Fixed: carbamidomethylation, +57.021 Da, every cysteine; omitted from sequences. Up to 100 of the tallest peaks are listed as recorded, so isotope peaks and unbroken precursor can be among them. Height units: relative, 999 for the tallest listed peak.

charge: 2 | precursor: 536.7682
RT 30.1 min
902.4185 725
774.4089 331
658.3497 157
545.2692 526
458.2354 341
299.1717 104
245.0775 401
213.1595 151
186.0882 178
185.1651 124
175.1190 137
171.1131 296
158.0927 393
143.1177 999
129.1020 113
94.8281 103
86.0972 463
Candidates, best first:
#1 AVDELSPGER - 99%
PTMs: none; Chemical formula: C44H73N13O18; Explained intensity: 80%
Fragment assignments:
m/z 86.10: immonium L/I
m/z 143.12: a2
m/z 158.09: y1-NH3
m/z 171.11: b2
m/z 175.12: y1
m/z 245.08: int DE
m/z 458.24: y4
m/z 545.27: y5
m/z 658.35: y6
m/z 902.42: y8

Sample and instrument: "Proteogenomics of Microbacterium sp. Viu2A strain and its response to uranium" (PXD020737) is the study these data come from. Organism: Microbacterium sp. Sample details: strain: Viu2A. Digestion: trypsin. Instrument = Q Exactive HF.